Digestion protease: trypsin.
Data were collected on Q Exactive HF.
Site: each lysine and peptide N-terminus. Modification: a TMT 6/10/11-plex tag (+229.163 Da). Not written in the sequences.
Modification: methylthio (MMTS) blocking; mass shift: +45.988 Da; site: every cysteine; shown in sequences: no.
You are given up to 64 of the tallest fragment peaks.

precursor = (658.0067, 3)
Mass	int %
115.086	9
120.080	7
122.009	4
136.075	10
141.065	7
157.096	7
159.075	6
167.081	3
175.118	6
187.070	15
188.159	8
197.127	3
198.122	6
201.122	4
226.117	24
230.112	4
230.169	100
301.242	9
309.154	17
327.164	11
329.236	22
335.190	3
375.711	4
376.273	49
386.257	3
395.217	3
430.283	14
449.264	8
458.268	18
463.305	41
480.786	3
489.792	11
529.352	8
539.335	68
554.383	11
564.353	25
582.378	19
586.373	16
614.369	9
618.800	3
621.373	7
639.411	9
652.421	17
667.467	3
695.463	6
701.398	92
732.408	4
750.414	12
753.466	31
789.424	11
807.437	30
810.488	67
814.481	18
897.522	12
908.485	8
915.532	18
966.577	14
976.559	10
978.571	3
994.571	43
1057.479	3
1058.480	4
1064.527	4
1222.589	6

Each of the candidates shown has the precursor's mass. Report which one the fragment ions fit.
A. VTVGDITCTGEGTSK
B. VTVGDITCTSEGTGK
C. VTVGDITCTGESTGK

A: VTVGDITCTGEGTSK. Matched b and y ions by option: 18 for A, 12 for B and 16 for C.

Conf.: almost certain
Fragment ions:
- 141.065: int. TG-H2O
- 157.096: int. VG
- 159.075: int. TG
- 187.070: int. GE
- 201.122: int. TV
- 230.169: whole tag
- 301.242: a(1)
- 329.236: b(1)
- 375.711: y(5)++
- 376.273: y(1)
- 395.217: y(6)-H2O++
- 430.283: b(2)
- 463.305: y(2)
- 529.352: b(3)
- 564.353: y(3)
- 586.373: b(4)
- 621.373: y(4)
- 701.398: b(5)
- 732.408: y(5)-H2O
- 750.414: y(5)
- 789.424: y(6)-H2O
- 807.437: y(6)
- 814.481: b(6)
- 897.522: b(7)-H2O
- 908.485: y(7)
- 915.532: b(7)
- 1057.479: y(8)
- 1058.480: y(8) 13C
- 1064.527: b(8)
- 1222.589: b(10)